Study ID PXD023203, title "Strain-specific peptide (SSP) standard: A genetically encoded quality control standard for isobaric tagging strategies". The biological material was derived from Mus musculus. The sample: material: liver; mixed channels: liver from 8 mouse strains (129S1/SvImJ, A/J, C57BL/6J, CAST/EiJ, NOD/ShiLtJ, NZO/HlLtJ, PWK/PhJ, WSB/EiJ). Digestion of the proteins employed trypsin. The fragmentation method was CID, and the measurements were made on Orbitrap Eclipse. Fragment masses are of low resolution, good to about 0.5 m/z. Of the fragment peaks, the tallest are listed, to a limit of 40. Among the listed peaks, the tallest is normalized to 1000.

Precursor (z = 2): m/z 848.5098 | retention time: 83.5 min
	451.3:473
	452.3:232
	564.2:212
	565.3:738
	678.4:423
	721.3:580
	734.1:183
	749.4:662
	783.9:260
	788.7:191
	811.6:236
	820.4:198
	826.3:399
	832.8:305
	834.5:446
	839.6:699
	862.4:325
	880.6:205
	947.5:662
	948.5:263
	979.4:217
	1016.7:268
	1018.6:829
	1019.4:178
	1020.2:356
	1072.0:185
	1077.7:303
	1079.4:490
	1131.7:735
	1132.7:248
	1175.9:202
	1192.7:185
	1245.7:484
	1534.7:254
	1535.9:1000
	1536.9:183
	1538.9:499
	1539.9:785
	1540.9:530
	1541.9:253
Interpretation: (tmtpro)-SEAEILAINK(tmtpro) [99%]
Modified residues: a TMTpro tag on the N-terminus and a TMTpro tag on K10
Monoisotopic mass: 1695.0064 Da
Mass error: -0.8 ppm
Intensity explained: 50%
Bond coverage: 7 of 9
Ion assignments:
| m/z | ion |
|---|---|
| 451.3 | y1 |
| 564.2 | a3 |
| 565.3 | y2 |
| 678.4 | y3 |
| 721.3 | b4 |
| 749.4 | y4 |
| 834.5 | b5 |
| 839.6 | precursor-18(2+) |
| 862.4 | y5 |
| 947.5 | b6 |
| 948.5 | b6 M+1 |
| 1018.6 | b7 |
| 1131.7 | b8 |
| 1132.7 | b8 M+1 |
| 1175.9 | y8 |
| 1245.7 | b9 |